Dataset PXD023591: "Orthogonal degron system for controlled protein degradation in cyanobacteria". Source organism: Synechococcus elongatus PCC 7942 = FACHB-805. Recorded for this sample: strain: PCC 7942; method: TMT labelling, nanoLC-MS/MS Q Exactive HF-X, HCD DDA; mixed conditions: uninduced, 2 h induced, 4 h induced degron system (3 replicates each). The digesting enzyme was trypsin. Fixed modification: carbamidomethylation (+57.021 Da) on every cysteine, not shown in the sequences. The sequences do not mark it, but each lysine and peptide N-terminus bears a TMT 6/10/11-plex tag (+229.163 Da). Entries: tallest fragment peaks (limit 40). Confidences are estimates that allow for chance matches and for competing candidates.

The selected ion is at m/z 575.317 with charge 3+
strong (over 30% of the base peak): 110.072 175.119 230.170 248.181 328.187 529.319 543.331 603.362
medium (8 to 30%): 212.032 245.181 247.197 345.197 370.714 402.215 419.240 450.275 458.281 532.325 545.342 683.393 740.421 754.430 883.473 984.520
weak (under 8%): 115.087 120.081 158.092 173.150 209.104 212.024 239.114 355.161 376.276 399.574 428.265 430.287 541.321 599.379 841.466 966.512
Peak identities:
| m/z | ion |
|---|---|
| 175.119 | y1 |
| 419.240 | y3 |
| 532.325 | y4 |
| 603.362 | y5 |
| 740.421 | y6 |
| 370.714 | y6^2+ |
| 841.466 | y7 |
| 345.197 | b1 |
| 458.281 | b2 |
| 529.319 | b3 |
| 683.393 | b5 |
| 754.430 | b6 |
| 883.473 | b7 |
| 984.520 | b8 |
| 158.092 | y1-NH3 |
| 402.215 | y3-NH3 |
| 966.512 | b8-H2O |
| 430.287 | a2 |
| 209.104 | int(HA) |
| 239.114 | int(TH) |
| 355.161 | int(PGAE) |
| 110.072 | Imm-H |
| 120.081 | Imm-F |
| 230.170 | tag ion |
Likeliest peptide: DLAPGAETHALPFR (confidence 0.99)
PTMs: only the fixed ones
Formula: C75[13C]4H123N20[15N]O22
Theoretical neutral mass: 1722.9256 Da
Share of listed intensity explained: 62%
Bond coverage: 11 of 13
Protein: DhnA (SEB0018, Q935X8)
Location: 119-132
Neutral mass: 1722.929 Da